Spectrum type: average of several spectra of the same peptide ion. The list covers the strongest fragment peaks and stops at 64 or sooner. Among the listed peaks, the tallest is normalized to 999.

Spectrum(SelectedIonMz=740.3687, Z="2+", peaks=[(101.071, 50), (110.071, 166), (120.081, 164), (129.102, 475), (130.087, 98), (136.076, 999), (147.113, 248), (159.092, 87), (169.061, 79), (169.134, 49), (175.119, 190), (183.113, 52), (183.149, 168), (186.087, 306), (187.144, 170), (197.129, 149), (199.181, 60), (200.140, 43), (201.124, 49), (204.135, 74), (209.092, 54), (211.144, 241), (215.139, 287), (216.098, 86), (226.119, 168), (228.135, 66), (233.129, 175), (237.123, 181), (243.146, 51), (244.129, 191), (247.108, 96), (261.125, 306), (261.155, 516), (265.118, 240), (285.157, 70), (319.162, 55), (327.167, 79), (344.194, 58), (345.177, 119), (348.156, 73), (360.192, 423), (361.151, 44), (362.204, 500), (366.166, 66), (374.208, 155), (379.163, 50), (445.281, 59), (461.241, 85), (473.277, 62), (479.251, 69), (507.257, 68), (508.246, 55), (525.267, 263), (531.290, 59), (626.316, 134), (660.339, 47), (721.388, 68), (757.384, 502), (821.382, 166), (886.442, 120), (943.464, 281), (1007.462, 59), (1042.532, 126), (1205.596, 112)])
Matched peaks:
175.119 y1
821.382 y7
1007.462 y8
211.144 b2
374.208 b3
473.277 b4
531.290 y5-CH4SO
660.339 y6-CH4SO
757.384 y7-CH4SO
943.464 y8-CH4SO
1042.532 y9-CH4SO
1205.596 y10-CH4SO
183.149 a2
445.281 a4
360.192 PYV internal
136.076 imm. Y
159.092 imm. W
Best hit: LPYVWPESVSM[Oxidation]R (99%)
PTMs: oxidation on M11 | Calculated monoisotopic mass: 1478.7228 Da | Intensity explained: 36% | Bonds covered: 5 of 11 | Species: Escherichia coli

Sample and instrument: This sample is of Escherichia coli origin. Fragmentation mode: HCD.